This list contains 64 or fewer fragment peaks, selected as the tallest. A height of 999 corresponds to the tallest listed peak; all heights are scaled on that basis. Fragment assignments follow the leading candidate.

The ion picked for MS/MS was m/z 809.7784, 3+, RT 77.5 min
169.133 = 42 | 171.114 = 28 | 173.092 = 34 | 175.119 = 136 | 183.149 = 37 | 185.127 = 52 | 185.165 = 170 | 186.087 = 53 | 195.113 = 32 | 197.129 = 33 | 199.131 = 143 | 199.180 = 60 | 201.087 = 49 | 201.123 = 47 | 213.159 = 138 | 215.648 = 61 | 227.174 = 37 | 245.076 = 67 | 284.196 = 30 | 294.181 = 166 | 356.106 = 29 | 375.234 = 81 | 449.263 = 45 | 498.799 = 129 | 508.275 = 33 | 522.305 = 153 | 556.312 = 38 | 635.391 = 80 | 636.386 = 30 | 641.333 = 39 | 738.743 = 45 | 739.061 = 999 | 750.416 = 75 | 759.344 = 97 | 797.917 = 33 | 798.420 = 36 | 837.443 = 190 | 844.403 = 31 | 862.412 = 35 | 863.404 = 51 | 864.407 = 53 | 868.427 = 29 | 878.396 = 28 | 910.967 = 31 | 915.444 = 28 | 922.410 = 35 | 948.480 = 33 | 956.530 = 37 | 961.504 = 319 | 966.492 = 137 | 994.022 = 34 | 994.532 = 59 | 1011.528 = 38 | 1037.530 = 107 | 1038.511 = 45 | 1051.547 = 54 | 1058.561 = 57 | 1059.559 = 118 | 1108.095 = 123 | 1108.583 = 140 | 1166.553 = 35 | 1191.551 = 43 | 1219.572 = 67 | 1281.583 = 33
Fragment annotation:
175.119  y1
215.648  y3^2
449.263  y8^2
498.799  y9^2
556.312  y10^2
797.917  y15^2
961.504  y18^2
1059.559  y20^2
1108.095  y21^2
739.061  y21^3
213.159  b2
185.165  a2
294.181  int. PPV
798.420  y15^2 isotope
Best candidate: VLPPVPTEGLTPDDVPALADRVR
Posterior probability: 0.90
Close rivals: -
PTMs: none; Calculated mass: 2426.3169 Da; Precursor error: -1.5 ppm; Bond coverage: 9 of 22; Taxon: Homo sapiens

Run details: Species sampled: Homo sapiens. Conditions of this sample: strain: HEK293; material: cell lysate; extract: GFP-Trap affinity pull-down. Cleaved with trypsin. MS/MS on Q Exactive HF-X, fragmentation by HCD.